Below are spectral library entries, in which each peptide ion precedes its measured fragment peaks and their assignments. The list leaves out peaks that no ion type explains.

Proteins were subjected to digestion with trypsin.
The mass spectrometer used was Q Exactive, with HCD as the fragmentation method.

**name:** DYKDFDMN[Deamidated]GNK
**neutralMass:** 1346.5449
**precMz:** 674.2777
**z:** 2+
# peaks
120.0806: 0.132 imm(F)
129.1023: 1.000 y1-H2O
130.0860: 0.075 y1-NH3
136.0756: 0.166 imm(Y)
147.1127: 0.123 y1
244.1290: 0.073 y2-NH3
251.1025: 0.254 a2
261.1575: 0.067 y2
279.0971: 0.031 b2
318.1769: 0.211 y3
378.1296: 0.071 int(DFD)
389.1820: 0.030 b3-H2O
391.1985: 0.023 int(KDF)
407.1937: 0.046 b3
415.1913: 0.026 y4-H2O
433.2041: 0.172 y4
506.2239: 0.033 int(KDFD)
522.2184: 0.045 b4
535.2359: 0.025 y9++
535.7330: 0.026 y9++ isotope
564.2462: 0.158 y5
669.2885: 0.038 b5
679.2654: 0.050 y6
826.3412: 0.089 y7
924.3401: 0.037 y8-NH3
941.3679: 0.200 y8
1069.4661: 0.033 y9
1070.4766: 0.033 y9 isotope
END
Chance of being right: 0.99

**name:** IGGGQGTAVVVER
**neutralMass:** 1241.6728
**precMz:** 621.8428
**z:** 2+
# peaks
143.1177: 0.131 a2
158.0921: 0.074 y1-NH3
171.1126: 0.196 b2
172.0717: 0.087 int(GGG)
175.1189: 0.477 y1
228.1341: 0.093 b3
243.1089: 0.118 int(GGQ)
257.1608: 0.071 a4
270.1807: 0.040 int(AVV)
285.1544: 0.048 b4
287.1351: 0.064 y2-NH3
300.1301: 0.195 int(GGGQ)
304.1614: 0.161 y2
329.1809: 0.044 int(GTAV)
396.1870: 0.047 b5-NH3
403.2301: 0.249 y3
413.2159: 0.050 b5
470.7657: 0.035 y9-H2O++
502.2979: 0.433 y4
601.3671: 0.415 y5
672.4044: 0.502 y6
773.4520: 0.261 y7
812.4648: 0.118 y8-H2O
830.4712: 1.000 y8
941.4966: 0.077 y9-NH3
958.5253: 0.107 y9
1072.5719: 0.184 y11
1112.5735: 0.085 y12-NH3
1129.5947: 0.477 y12
END
Chance of being right: 0.99

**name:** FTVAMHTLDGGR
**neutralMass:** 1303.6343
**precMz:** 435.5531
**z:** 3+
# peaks
120.0813: 1.000 imm(F)
158.0932: 0.087 y1-NH3
175.1193: 0.184 y1
221.1282: 0.140 a2
231.1132: 0.050 b2-H2O
249.1241: 0.054 b2
272.1616: 0.050 int(TVA)
289.1624: 0.310 y3
340.1441: 0.033 int(AMH)
369.1885: 0.129 y7-H2O++
378.1957: 0.087 y7++
404.1888: 0.066 y4
443.7131: 0.029 y8++
479.2317: 0.040 y9++
517.2731: 0.134 y5
600.3140: 0.026 y6-H2O
618.3222: 0.262 y6
755.3790: 0.123 y7
886.4224: 0.051 y8
957.4622: 0.048 y9
END
Chance of being right: 0.99

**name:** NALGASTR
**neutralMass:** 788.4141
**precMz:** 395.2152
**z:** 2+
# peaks
129.0655: 0.027 int(GA)
141.0659: 0.231 int(AS-H2O)
143.1176: 0.027 int(LG-CO)
157.1335: 0.245 int(AL-CO)
158.0924: 0.714 a2
159.0764: 0.032 int(AS)
169.0614: 0.029 b2-NH3
171.1121: 0.023 int(LG)
175.1192: 0.335 y1
185.1289: 0.059 int(AL)
186.0874: 0.260 b2
189.0873: 0.025 int(ST)
237.1239: 0.034 y5-H2O++
242.1498: 0.035 int(ALG)
259.1400: 0.045 y2-NH3
276.1673: 0.042 y2
281.1610: 0.040 b3-H2O
282.1452: 0.071 b3-NH3
299.1717: 0.110 b3
329.1797: 0.033 int(LGAS)
346.1730: 0.067 y3-NH3
363.1982: 0.097 y3
434.2373: 0.090 y4
473.2443: 0.027 y5-H2O
474.2321: 0.041 y5-NH3
491.2576: 1.000 y5
604.3434: 0.569 y6
END
Chance of being right: 0.99

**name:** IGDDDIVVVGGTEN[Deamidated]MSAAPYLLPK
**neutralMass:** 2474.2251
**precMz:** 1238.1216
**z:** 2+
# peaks
129.1023: 0.160 y1-H2O
130.0863: 0.121 y1-NH3
147.1122: 0.154 y1
226.1542: 0.084 y2-H2O
244.1654: 0.993 y2
286.1397: 0.099 b3
288.0838: 0.093 int(GDD)
298.2131: 0.080 int(VVV)
312.2283: 0.144 int(IVV)
328.1872: 0.262 int(DIV)
344.1449: 0.488 int(DDI)
346.0876: 0.116 int(DDD)
357.2508: 0.200 y3
374.2075: 0.680 int(PYL)
383.1584: 0.064 b4-H2O
401.1668: 0.237 b4
403.1101: 0.434 int(GDDD)
411.2945: 0.075 int(IVVV)
427.2570: 0.127 int(DIVV)
443.2150: 0.285 int(DDIV)
459.1706: 0.105 int(DDDI)
470.3348: 0.126 y4
487.2946: 0.353 int(PYLL)
498.1838: 0.497 b5-H2O
516.1940: 1.000 b5
601.2822: 0.231 a6
611.2711: 0.206 b6-H2O
629.2773: 0.316 b6
700.3497: 0.229 a7
710.3310: 0.139 b7-H2O
728.3472: 0.458 b7
730.4498: 0.944 y6
801.4895: 0.218 y7
827.4213: 0.268 b8
959.5509: 0.168 y9
1090.5974: 0.423 y10
1205.6332: 0.150 y11
1492.7498: 0.119 y14
1549.7631: 0.462 y15
1648.8138: 0.390 y16
1747.9030: 0.233 y17
1846.9423: 0.158 y18
END
Chance of being right: 0.99